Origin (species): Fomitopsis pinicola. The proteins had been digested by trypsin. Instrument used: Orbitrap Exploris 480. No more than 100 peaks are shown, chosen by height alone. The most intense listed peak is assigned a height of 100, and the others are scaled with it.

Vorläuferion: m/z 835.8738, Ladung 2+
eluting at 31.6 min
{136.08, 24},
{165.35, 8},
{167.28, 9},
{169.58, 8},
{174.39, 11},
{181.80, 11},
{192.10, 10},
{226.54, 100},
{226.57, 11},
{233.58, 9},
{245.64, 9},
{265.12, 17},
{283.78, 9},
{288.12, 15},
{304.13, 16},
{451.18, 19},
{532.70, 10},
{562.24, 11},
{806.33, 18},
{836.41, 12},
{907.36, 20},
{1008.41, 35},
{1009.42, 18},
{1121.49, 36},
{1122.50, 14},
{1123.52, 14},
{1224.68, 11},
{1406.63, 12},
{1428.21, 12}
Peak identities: [(562.24, "y5"), (806.33, "y7 +DE"), (907.36, "y8 +T"), (1008.41, "y9 +T"), (1121.49, "y10 +L"), (1406.63, "y13 +GEV"), (265.12, "b2 +YT"), (451.18, "b4 +GE"), (304.13, "b3-H2O"), (288.12, "internal-TGE"), (136.08, "imm. Y"), (1009.42, "y9 M+1"), (1122.50, "y10 M+1")]
Sequence: YTGEVLTTDENGEDK (confidence 99%)
Protein: Succinate dehydrogenase [ubiquinone] flavoprotein subunit, mitochondrial (FOMPIDRAFT_1024584, S8E591) | Protein positions: 407-421 | Neutral mass: 1669.733 Da